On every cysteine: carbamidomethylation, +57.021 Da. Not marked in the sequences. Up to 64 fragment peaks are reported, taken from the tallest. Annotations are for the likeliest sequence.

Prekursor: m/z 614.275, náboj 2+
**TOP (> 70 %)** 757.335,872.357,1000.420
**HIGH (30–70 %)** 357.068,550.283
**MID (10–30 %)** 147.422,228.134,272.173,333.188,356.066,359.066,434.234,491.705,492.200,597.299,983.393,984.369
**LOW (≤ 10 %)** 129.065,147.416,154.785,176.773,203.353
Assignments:
- 333.188: y3 +SAR
- 434.234: y4 +T
- 597.299: y5 +Y
- 757.335: y6 +C
- 872.357: y7 +D
- 1000.420: y8 +Q
- 129.065: b2 +AG
- 228.134: b3 +V
- 983.393: y8-NH3
- 491.705: y8-H2O²⁺
- 492.200: y8-NH3²⁺
Best match: AGVQDCYTSAR (prob. 0.99)
Formula: C49H78N16O19S; Theoretical neutral mass: 1226.5350 Da; Explained intensity: 70%; Backbone bonds with an ion: 7 of 10; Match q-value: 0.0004; Termini: one end was not made by the enzyme

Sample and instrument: Species in the dataset: Spodoptera frugiperda and Trichoplusia ni. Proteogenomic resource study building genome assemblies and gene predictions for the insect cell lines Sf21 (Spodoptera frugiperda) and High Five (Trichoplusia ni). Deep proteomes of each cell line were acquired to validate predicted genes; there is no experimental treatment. Recorded for this sample: strain: High Five; material: cells; extract: tryptic peptides, high pH reversed-phase prefractionated; method: MaxQuant Andromeda peak list, HCD FTMS. Digestion: trypsin. The software merged each recognised isotope cluster into one peak at charge 1.